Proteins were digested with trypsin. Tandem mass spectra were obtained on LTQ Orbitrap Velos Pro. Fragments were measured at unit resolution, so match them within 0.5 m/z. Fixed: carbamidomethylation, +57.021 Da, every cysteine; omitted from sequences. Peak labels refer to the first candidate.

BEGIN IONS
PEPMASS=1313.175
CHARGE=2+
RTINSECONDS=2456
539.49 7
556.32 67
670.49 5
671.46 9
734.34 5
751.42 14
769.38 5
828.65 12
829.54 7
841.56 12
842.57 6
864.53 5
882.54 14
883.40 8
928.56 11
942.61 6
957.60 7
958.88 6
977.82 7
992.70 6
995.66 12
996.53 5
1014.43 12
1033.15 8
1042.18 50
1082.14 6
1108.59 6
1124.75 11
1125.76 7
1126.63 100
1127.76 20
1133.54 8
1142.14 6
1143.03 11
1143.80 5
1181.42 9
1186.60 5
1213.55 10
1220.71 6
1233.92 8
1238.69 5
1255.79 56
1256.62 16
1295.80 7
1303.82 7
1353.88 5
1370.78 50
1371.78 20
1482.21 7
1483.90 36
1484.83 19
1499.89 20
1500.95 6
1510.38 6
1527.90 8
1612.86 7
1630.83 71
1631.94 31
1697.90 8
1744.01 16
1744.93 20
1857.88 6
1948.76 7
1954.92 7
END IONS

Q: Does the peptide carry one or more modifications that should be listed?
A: No.

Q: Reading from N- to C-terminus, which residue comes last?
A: Arginine, R.

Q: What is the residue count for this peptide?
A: 24 residues long.

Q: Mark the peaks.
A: y5 = 556.32 | y6 = 671.46 | y8 = 841.56 | y9 = 928.56 | y11 = 1126.63 | y13 = 1370.78 | y14 = 1483.90 | y15 = 1630.83 | y16 = 1744.01 | y19^2 = 1042.18 | y22^2 = 1213.55 | b7 = 769.38 | b8 = 882.54 | b9 = 995.66 | b13 = 1499.89 | b15 = 1697.90 | y5-NH3 = 539.49 | y11-H2O = 1108.59 | y15-H2O = 1612.86 | y19-H2O^2 = 1033.15 | b7-H2O = 751.42 | b8-H2O = 864.53 | b10-H2O = 1124.75 | b12-NH3 = 1353.88 | b11 or y12 = 1255.79 | y8 isotope = 842.57 | b8 isotope = 883.40 | b9 isotope = 996.53 | y11 isotope = 1127.76 | y13 isotope = 1371.78 | y14 isotope = 1484.83 | b13 isotope = 1500.95 | y15 isotope = 1631.94 | y16 isotope = 1744.93

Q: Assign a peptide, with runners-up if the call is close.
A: SLINDPELLFLDEPTSGLDPVNAR (confidence 99%)

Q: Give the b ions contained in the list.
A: b7, b8, b9, b13 and b15.

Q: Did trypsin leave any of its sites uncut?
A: No site was missed.

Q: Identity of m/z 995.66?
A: m/z 995.66 is b9: the first 9 residues (SLINDPELL), charge 1+.